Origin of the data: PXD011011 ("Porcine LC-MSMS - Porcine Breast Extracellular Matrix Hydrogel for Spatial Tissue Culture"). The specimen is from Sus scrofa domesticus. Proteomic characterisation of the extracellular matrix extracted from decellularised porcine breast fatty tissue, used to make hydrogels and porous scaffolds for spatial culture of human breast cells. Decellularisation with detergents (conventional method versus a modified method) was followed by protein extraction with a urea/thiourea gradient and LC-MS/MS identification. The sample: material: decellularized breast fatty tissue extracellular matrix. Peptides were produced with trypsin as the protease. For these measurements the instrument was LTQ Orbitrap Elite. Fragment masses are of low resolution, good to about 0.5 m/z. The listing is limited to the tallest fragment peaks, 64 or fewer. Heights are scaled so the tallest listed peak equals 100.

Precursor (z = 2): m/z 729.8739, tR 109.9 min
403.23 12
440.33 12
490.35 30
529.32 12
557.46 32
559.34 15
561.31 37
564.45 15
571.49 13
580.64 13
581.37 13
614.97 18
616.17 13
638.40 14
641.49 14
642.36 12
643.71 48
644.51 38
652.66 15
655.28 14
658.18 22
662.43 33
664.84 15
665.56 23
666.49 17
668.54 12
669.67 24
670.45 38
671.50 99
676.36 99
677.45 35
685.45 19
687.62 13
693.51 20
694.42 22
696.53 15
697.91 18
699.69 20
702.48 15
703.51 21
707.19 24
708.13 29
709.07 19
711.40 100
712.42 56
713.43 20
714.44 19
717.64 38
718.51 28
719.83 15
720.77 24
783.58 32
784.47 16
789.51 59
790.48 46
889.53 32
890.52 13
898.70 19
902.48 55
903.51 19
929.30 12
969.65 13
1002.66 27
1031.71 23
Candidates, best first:
1) VAEQELLDASERV: 99%
Monoisotopic mass: 1457.7362 Da
Mass error: -2.0 ppm
Matched intensity: 38%
Bonds covered: 8 of 12
Peptide ends: one end was not made by the enzyme
Stretches of unproven order: V1-E3, E11-V13
Peak identities:
676.36: y6
671.50: b12++ or y12-H2O++
789.51: y7
902.48: y8
670.45: b6
561.31: y5
677.45: y6 isotope
557.46: b5
783.58: b7
490.35: y4
1031.71: y9
898.70: b8
903.51: y8 isotope
784.47: b7 isotope
969.65: b9
580.64: y10++
529.32: a5
403.23: y3